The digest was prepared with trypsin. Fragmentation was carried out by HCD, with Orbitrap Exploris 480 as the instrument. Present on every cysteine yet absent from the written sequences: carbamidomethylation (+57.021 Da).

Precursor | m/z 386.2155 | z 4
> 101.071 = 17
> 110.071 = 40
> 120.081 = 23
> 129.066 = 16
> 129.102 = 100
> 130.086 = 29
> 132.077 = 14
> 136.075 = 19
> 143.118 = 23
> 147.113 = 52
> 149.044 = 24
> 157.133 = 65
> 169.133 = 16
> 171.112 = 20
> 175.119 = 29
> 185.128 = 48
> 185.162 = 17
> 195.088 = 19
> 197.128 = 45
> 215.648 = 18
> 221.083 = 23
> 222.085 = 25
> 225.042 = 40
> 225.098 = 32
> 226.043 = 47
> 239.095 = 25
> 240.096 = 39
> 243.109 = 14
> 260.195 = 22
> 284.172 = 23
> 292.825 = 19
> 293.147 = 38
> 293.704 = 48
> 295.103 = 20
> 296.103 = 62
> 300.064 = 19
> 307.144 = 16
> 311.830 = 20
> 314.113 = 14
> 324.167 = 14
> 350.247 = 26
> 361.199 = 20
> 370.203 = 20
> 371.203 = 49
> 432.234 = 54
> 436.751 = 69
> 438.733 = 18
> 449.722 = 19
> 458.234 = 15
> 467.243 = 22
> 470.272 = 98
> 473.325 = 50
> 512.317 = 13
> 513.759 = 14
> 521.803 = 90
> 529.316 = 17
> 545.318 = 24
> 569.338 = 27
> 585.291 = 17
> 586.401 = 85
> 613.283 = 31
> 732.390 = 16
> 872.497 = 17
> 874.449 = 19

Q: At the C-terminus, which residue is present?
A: K (lysine).

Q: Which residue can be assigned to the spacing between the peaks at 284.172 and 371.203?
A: A difference of 87.031 is observed; it matches serine (S), residue mass 87.032.

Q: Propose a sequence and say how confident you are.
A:
#1 INQEFKNVVVSHK, high, 99%

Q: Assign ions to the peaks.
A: {"immonium Q": 101.071, "immonium H": 110.071, "immonium F": 120.081, "y1-H2O+": 129.102, "y1-NH3+": 130.086, "y1+": 147.113, "y2+": 284.172, "y3+": 371.203, "y4+": 470.272, "y9++": 529.316, "y5+": 569.338, "b7+": 874.449}

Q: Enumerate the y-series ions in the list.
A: y1, y2, y3, y4, y5 and y9.